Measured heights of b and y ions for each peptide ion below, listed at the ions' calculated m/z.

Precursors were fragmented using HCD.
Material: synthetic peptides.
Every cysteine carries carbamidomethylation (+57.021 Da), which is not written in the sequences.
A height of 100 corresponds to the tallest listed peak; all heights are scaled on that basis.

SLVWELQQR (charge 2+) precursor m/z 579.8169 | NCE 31
175.119; I=28 = y1
201.123; I=100 = b2
300.192; I=15 = b3
303.178; I=5 = y2
337.185; I=1 = y5 2+
430.225; I=8 = y6 2+
431.236; I=8 = y3
486.271; I=3 = b4
544.320; I=26 = y4
615.314; I=1 = b5
673.363; I=29 = y5
856.456; I=5 = b7
859.442; I=59 = y6
958.510; I=13 = y7
984.515; I=1 = b8

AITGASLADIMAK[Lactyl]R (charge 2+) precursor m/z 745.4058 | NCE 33
175.119; I=28 = y1
185.128; I=27 = b2
286.176; I=9 = b3
343.198; I=7 = b4
375.235; I=6 = y2
414.235; I=6 = b5
446.272; I=16 = y3
501.267; I=7 = b6
577.313; I=31 = y4
690.397; I=41 = y5
805.424; I=57 = y6
876.461; I=100 = y7
989.545; I=47 = y8
1076.577; I=96 = y9
1147.614; I=22 = y10
1204.635; I=41 = y11
1305.683; I=47 = y12

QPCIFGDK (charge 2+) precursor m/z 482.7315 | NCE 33
147.113; I=100 = y1
226.119; I=6 = b2
262.140; I=7 = y2
319.161; I=19 = y3
466.230; I=33 = y4
579.314; I=8 = y5
739.344; I=11 = y6